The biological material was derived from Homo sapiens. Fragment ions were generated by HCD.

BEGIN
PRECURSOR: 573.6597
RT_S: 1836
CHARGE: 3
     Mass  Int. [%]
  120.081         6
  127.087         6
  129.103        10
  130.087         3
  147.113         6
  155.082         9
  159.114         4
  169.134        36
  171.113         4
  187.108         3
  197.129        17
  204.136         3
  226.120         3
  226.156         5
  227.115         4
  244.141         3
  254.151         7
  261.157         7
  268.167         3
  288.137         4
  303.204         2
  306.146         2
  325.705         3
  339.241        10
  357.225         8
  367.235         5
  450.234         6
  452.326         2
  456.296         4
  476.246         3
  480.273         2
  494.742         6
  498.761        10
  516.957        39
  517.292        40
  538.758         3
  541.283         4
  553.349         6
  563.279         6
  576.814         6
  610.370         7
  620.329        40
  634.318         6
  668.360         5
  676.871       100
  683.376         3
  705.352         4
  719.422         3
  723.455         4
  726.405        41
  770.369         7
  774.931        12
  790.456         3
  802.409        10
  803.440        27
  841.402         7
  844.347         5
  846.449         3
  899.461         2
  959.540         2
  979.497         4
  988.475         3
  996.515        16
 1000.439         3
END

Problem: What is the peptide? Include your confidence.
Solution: LGPVISRPPPAASSQNK, probability 99%

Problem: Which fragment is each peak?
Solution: 147.113 [y1+]; 261.157 [y2+]; 476.246 [y4+]; 563.279 [y5+]; 634.318 [y6+]; 705.352 [y7+]; 802.409 [y8+]; 899.461 [y9+]; 450.234 [y9++]; 996.515 [y10+]; 498.761 [y10++]; 576.814 [y11++]; 620.329 [y12++]; 676.871 [y13++]; 726.405 [y14++]; 774.931 [y15++]; 516.957 [y15+++]; 803.440 [y16++]; 171.113 [b2+]; 268.167 [b3+]; 367.235 [b4+]; 723.455 [b7+]; 129.103 [y1-H2O+]; 130.087 [y1-NH3+]; 979.497 [y10-NH3+]; 668.360 [y13-NH3++]; 339.241 [a4+]; 127.087 [internal-GP-CO]; 155.082 [internal-GP]; 169.134 [internal-PV-CO]; 197.129 [internal-PV]; 244.141 [internal-SR]; 254.151 [internal-GPV]; 357.225 [internal-ISR]; 456.296 [internal-VISR]; 553.349 [internal-PVISR]; 517.292 [y15+++ M+1]